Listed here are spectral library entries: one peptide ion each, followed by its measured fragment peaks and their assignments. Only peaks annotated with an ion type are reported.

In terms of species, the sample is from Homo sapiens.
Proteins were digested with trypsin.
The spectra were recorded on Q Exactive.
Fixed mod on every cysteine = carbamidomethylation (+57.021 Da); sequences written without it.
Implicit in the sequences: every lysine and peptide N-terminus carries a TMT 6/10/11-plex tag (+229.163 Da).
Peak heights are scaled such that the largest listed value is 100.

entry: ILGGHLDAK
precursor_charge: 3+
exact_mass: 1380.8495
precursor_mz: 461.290
ms2:
  110.071: 100  # immonium H
  167.093: 4  # int(GH-CO)
  195.088: 1  # int(GH)
  229.118: 1  # int(LD)
  230.170: 39  # tag ion
  252.109: 1  # int(GGH)
  315.259: 10  # a1
  343.254: 15  # b1
  376.276: 15  # y1
  428.340: 1  # a2
  447.313: 24  # y2
  456.338: 7  # b2
  513.359: 19  # b3
  542.386: 8  # a4
  562.339: 22  # y3
  570.381: 51  # b4
  675.423: 7  # y4
  679.445: 15  # a5
  707.440: 7  # b5
  935.551: 2  # b7
Confidence: secure, 99%

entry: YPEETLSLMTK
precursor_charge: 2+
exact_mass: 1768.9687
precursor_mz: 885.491
ms2:
  199.108: 5  # int(PE-CO)
  201.124: 1  # int(LS)
  227.102: 9  # int(PE)
  230.170: 100  # tag ion
  259.093: 1  # int(EE)
  342.130: 2  # int(EET-H2O)
  356.145: 11  # int(PEE)
  360.138: 1  # int(EET)
  365.238: 32  # a1
  376.276: 15  # y1
  393.233: 31  # b1
  457.192: 6  # int(PEET)
  477.323: 15  # y2
  490.286: 2  # b2
  570.277: 2  # int(PEETL)
  591.333: 2  # a3
  608.364: 15  # y3
  619.329: 6  # b3
  657.309: 3  # int(PEETLS)
  720.377: 5  # a4
  721.447: 8  # y4
  748.371: 10  # b4
  790.468: 2  # y5-H2O
  808.480: 13  # y5
  821.425: 3  # a5
  831.410: 2  # b5-H2O
  849.419: 8  # b5
  921.564: 6  # y6
  934.509: 3  # a6
  962.503: 5  # b6
  1021.536: 2  # a7
  1022.612: 5  # y7
  1031.525: 5  # b7-H2O
  1049.535: 9  # b7
  1134.625: 2  # y8-NH3
  1144.604: 2  # b8-H2O
  1151.652: 3  # y8
  1162.622: 4  # b8
  1280.695: 2  # y9
  1293.663: 2  # b9
  1359.742: 1  # y10-H2O
  1377.751: 13  # y10
Confidence: secure, 99%

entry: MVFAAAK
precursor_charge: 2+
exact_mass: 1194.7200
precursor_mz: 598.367
ms2:
  120.081: 8  # immonium F
  230.170: 100  # tag ion
  333.216: 15  # a1
  361.212: 27  # b1
  376.277: 23  # y1
  432.285: 6  # a2
  447.313: 9  # y2
  460.280: 15  # b2
  518.352: 10  # y3
  579.353: 4  # a3
  589.390: 8  # y4
  607.350: 15  # b3
  678.388: 13  # b4
  736.457: 9  # y5
  749.425: 9  # b5
  835.531: 5  # y6
Confidence: secure, 99%

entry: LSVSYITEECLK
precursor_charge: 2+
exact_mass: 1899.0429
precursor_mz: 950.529
ms2:
  136.076: 7  # immonium Y
  223.107: 4  # int(SY-CO)
  230.170: 100  # tag ion
  231.098: 7  # int(TE)
  251.103: 4  # int(SY)
  315.259: 27  # a1
  343.254: 31  # b1
  376.275: 33  # y1
  402.291: 6  # a2
  412.276: 5  # b2-H2O
  430.286: 45  # b2
  489.358: 11  # y2
  501.359: 14  # a3
  529.354: 23  # b3
  588.393: 5  # a4
  598.374: 8  # b4-H2O
  616.386: 38  # b4
  649.390: 21  # y3
  760.424: 5  # y4-H2O
  761.437: 14  # b5-H2O
  778.432: 18  # y4
  864.535: 6  # a6
  892.532: 17  # b6
  907.471: 11  # y5
  993.578: 5  # b7
  1008.523: 21  # y6
  1121.610: 7  # y7
  1251.673: 5  # b9
  1284.661: 5  # y8
  1371.698: 8  # y9
  1557.806: 7  # y11
Confidence: secure, 99%

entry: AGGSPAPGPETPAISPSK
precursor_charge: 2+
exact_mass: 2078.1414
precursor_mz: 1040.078
ms2:
  141.102: 8  # int(PA-CO)
  155.081: 13  # int(PG)
  169.097: 16  # int(PA)
  227.102: 11  # int(PE)
  230.170: 100  # tag ion
  273.212: 18  # a1
  284.125: 9  # int(GPE)
  358.229: 16  # b2
  376.276: 37  # y1
  381.178: 28  # int(PGPE)
  415.250: 25  # b3
  474.286: 37  # a4
  482.225: 22  # int(PGPET)
  484.271: 16  # b4-H2O
  502.282: 69  # b4
  560.361: 64  # y3
  599.338: 13  # b5
  642.377: 64  # a6
  647.392: 70  # y4
  670.372: 73  # b6
  760.477: 22  # y5
  824.444: 12  # b8
  928.567: 39  # y7
  1029.614: 12  # y8
  1409.772: 20  # y12
Confidence: secure, 99%